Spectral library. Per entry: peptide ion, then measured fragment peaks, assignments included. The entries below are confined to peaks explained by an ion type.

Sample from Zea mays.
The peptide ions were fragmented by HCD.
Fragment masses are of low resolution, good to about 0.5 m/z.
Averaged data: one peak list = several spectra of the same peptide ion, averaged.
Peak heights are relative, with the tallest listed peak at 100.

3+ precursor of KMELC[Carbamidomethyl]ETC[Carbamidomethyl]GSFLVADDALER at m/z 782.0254
mass: 175.21 int: 25 ann: y1; mass: 389.28 int: 17 ann: b3; mass: 474.35 int: 19 ann: a4;
mass: 488.36 int: 33 ann: y4; mass: 603.38 int: 32 ann: y5; mass: 718.40 int: 48 ann: y6;
mass: 719.38 int: 16 ann: y6 iso1; mass: 789.48 int: 100 ann: y7; mass: 790.45 int: 23 ann: y7 iso1;
mass: 888.52 int: 89 ann: y8; mass: 889.52 int: 34 ann: y8 iso1; mass: 1001.61 int: 33 ann: y9;
mass: 1021.43 int: 30 ann: b18 2+; mass: 1052.43 int: 30 ann: b8; mass: 1196.52 int: 18 ann: b10;
mass: 1343.60 int: 28 ann: b11
Confidence: 99%

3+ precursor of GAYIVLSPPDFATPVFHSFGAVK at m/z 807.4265
mass: 136.00 int: 47 ann: imm. Y; mass: 374.37 int: 4 ann: y4; mass: 377.27 int: 9 ann: a4;
mass: 405.30 int: 14 ann: b4; mass: 476.38 int: 6 ann: a5; mass: 504.34 int: 9 ann: b5;
mass: 591.40 int: 5 ann: y6-NH3; mass: 599.47 int: 5 ann: b6-H2O; mass: 608.45 int: 7 ann: y6;
mass: 617.46 int: 3 ann: b6; mass: 686.50 int: 3 ann: b7-H2O; mass: 745.51 int: 7 ann: y7;
mass: 810.68 int: 8 ann: y15 2+; mass: 850.19 int: 12 ann: y16-H2O 2+; mass: 859.22 int: 100 ann: y16 2+;
mass: 892.59 int: 6 ann: y8; mass: 902.76 int: 12 ann: y17 2+; mass: 1070.73 int: 6 ann: y10-H2O;
mass: 1088.68 int: 30 ann: y10; mass: 1089.69 int: 13 ann: y10 iso1; mass: 1189.70 int: 10 ann: y11;
mass: 1190.72 int: 5 ann: y11 iso1; mass: 1260.78 int: 7 ann: y12; mass: 1261.76 int: 4 ann: y12 iso1;
mass: 1619.91 int: 9 ann: y15; mass: 1620.92 int: 6 ann: y15 iso1
Confidence: 99%

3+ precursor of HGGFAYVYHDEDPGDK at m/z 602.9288
mass: 136.07 int: 22 ann: imm. Y; mass: 147.20 int: 8 ann: y1; mass: 167.16 int: 4 ann: a2;
mass: 195.19 int: 17 ann: b2; mass: 234.19 int: 4 ann: b3-H2O; mass: 252.18 int: 4 ann: b3;
mass: 262.22 int: 13 ann: y2; mass: 301.25 int: 9 ann: y3-H2O; mass: 319.27 int: 12 ann: y3;
mass: 371.31 int: 5 ann: a4; mass: 398.32 int: 8 ann: y4-H2O; mass: 416.32 int: 100 ann: y4;
mass: 417.25 int: 18 ann: y4 iso1; mass: 456.97 int: 4 ann: y8 2+; mass: 470.33 int: 13 ann: b5;
mass: 471.35 int: 3 ann: b5 iso1; mass: 497.30 int: 28 ann: b13 3+; mass: 516.98 int: 5 ann: b9 2+;
mass: 574.49 int: 10 ann: b10 2+; mass: 605.41 int: 7 ann: a6; mass: 633.38 int: 21 ann: b6;
mass: 634.38 int: 8 ann: b6 iso1; mass: 639.07 int: 6 ann: b11 2+; mass: 660.38 int: 18 ann: y6;
mass: 661.38 int: 6 ann: y6 iso1; mass: 687.53 int: 9 ann: b12-H2O 2+; mass: 696.60 int: 36 ann: b12 2+;
mass: 704.50 int: 7 ann: a7; mass: 732.49 int: 21 ann: b7; mass: 733.44 int: 8 ann: b7 iso1;
mass: 775.44 int: 9 ann: y7; mass: 776.40 int: 3 ann: y7 iso1; mass: 877.54 int: 8 ann: b8-H2O;
mass: 895.53 int: 19 ann: b8; mass: 896.54 int: 8 ann: b8 iso1; mass: 912.48 int: 8 ann: y8;
mass: 913.46 int: 4 ann: y8 iso1; mass: 1075.55 int: 6 ann: y9
Confidence: 99%

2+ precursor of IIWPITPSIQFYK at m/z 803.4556
mass: 159.04 int: 100 ann: imm. W; mass: 227.16 int: 19 ann: b2; mass: 585.25 int: 14 ann: y4;
mass: 597.41 int: 17 ann: y10 2+; mass: 698.32 int: 6 ann: y5; mass: 882.40 int: 54 ann: y7;
mass: 883.44 int: 16 ann: y7 iso1; mass: 983.45 int: 32 ann: y8; mass: 984.45 int: 16 ann: y8 iso1;
mass: 1096.58 int: 12 ann: y9; mass: 1097.59 int: 7 ann: y9 iso1; mass: 1193.61 int: 62 ann: y10;
mass: 1194.61 int: 35 ann: y10 iso1
Confidence: 99%

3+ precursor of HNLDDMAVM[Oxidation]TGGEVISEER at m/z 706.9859
mass: 175.14 int: 16 ann: y1; mass: 252.16 int: 13 ann: b2; mass: 304.24 int: 21 ann: y2;
mass: 399.33 int: 11 ann: b7 2+; mass: 433.32 int: 13 ann: y3; mass: 480.33 int: 9 ann: b4;
mass: 520.32 int: 37 ann: y4; mass: 521.27 int: 12 ann: y4 iso1; mass: 577.31 int: 8 ann: b5-H2O;
mass: 595.30 int: 23 ann: b5; mass: 596.36 int: 9 ann: b5 iso1; mass: 603.41 int: 8 ann: y11-H2O 2+;
mass: 633.44 int: 56 ann: y5; mass: 634.41 int: 14 ann: y5 iso1; mass: 698.37 int: 8 ann: a6;
mass: 709.43 int: 8 ann: b6-NH3; mass: 726.39 int: 31 ann: b6; mass: 727.48 int: 11 ann: b6 iso1;
mass: 732.48 int: 37 ann: y6; mass: 733.51 int: 13 ann: y6 iso1; mass: 797.40 int: 100 ann: b7;
mass: 798.41 int: 24 ann: b7 iso1; mass: 861.46 int: 16 ann: y7; mass: 862.54 int: 9 ann: y7 iso1;
mass: 868.52 int: 8 ann: a8; mass: 879.40 int: 8 ann: b8-NH3; mass: 896.48 int: 50 ann: b8;
mass: 897.44 int: 20 ann: b8 iso1; mass: 918.56 int: 35 ann: y8; mass: 919.58 int: 14 ann: y8 iso1;
mass: 975.56 int: 58 ann: y9; mass: 976.59 int: 19 ann: y9 iso1; mass: 1043.55 int: 10 ann: b9;
mass: 1076.57 int: 52 ann: y10; mass: 1077.58 int: 21 ann: y10 iso1; mass: 1205.58 int: 8 ann: y11-H2O;
mass: 1223.57 int: 12 ann: y11
Confidence: 99%